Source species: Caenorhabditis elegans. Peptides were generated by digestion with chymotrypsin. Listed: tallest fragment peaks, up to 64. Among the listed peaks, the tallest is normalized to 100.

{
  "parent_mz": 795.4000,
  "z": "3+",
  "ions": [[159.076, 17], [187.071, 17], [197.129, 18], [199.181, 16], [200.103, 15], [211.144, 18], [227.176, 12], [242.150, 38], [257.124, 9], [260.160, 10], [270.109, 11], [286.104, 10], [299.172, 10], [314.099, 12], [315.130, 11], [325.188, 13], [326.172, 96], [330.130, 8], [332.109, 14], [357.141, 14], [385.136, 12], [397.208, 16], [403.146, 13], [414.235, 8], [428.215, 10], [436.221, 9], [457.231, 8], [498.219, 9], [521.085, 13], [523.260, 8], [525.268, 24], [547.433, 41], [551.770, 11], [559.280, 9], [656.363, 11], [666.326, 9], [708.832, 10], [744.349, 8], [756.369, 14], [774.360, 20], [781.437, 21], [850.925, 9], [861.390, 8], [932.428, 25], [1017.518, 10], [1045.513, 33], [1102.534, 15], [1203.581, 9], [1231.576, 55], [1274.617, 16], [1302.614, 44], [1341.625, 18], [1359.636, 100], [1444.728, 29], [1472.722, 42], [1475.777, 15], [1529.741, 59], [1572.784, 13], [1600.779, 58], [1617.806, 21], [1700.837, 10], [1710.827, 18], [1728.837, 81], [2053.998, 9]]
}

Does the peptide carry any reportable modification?
Yes, namely carbamidomethylation on C5.

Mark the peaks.
159.076 internal SA; 187.071 internal GE; 200.103 internal AQ; 211.144 b2-NH3+; 242.150 y2-H2O+; 257.124 internal GAQ; 260.160 y2+; 299.172 internal AGLG; 315.130 internal DAQ; 325.188 b3-H2O+; 326.172 b3-NH3+; 397.208 internal PIDA; 428.215 y4-H2O+; 523.260 b9++; 525.268 internal PIDAQ; 551.770 b10++; 656.363 y6+; 756.369 b15-H2O++; 774.360 b6+; 861.390 b7+; 932.428 b8+; 1017.518 a9+; 1045.513 b9+; 1102.534 b10+; 1203.581 a11+; 1231.576 b11+; 1274.617 a12+; 1302.614 b12+; 1341.625 b13-H2O+; 1359.636 b13+; 1444.728 a14+; 1472.722 b14+; 1529.741 b15+; 1572.784 a16+; 1600.779 b16+; 1700.837 a17+; 1710.827 b17-H2O+; 1728.837 b17+; 2053.998 b20+

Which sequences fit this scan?
KVDRC(+57.02)DSALGEAGLGAQPIDAQI
Certainty: confident, 99%

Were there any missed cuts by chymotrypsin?
The chain stayed uncut after L9 and L14, which makes 2.